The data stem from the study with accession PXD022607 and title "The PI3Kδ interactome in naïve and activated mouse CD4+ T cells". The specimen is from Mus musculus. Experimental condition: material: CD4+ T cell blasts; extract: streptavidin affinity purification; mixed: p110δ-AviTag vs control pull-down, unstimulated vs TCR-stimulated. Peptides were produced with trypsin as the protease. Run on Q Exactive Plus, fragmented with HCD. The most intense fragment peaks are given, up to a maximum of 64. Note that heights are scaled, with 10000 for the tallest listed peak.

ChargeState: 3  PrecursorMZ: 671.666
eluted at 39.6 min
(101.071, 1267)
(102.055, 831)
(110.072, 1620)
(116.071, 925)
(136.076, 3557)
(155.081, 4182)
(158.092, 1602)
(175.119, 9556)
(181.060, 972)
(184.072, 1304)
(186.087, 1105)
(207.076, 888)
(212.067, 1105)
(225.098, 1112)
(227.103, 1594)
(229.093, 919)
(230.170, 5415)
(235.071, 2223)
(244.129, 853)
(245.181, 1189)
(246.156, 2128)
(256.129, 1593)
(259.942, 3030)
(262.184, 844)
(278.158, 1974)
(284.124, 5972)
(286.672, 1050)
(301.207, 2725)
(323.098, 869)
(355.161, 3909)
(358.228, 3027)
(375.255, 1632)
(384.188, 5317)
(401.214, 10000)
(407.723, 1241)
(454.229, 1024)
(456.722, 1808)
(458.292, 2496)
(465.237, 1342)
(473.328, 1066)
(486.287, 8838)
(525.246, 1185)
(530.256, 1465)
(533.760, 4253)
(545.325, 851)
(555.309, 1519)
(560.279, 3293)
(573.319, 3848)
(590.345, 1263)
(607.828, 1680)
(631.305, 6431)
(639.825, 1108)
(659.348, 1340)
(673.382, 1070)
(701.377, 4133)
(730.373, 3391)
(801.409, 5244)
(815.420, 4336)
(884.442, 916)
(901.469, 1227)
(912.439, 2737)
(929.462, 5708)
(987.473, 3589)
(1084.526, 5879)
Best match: (tmt)-AGQSQNNPGEAVTEPER
ID confidence: 99%
Mods: a TMT 6/10/11-plex tag on the N-terminus; Chemical formula: C79[13C]4H134N25[15N]O32; Theoretical neutral mass: 2011.9762 Da; Bond coverage: 14 of 16; Source protein: DENN domain-containing protein 2D (Dennd2d, Q91VV4); Organism: Mus musculus; Measured neutral mass: 2011.976 Da
Fragment annotation:
101.071	Imm-Q
102.055	Imm-E
155.081	internal-PG
158.092	y1-NH3
175.119	y1
186.087	internal-GQ
227.103	internal-EP
229.093	internal-NN
230.170	tag ion
284.124	internal-PGE
301.207	b1
355.161	internal-PGEA
358.228	b2
384.188	y3-NH3
401.214	y3
454.229	internal-PGEAV
456.722	y8-H2O++
458.292	a3
486.287	b3
530.256	y4
533.760	y10-H2O++
545.325	a4
555.309	b4-H2O
573.319	b4
631.305	y5
673.382	a5
701.377	b5
730.373	y6
801.409	y7
815.420	b6
901.469	a7
912.439	b7-NH3
929.462	b7
987.473	y9
1084.526	y10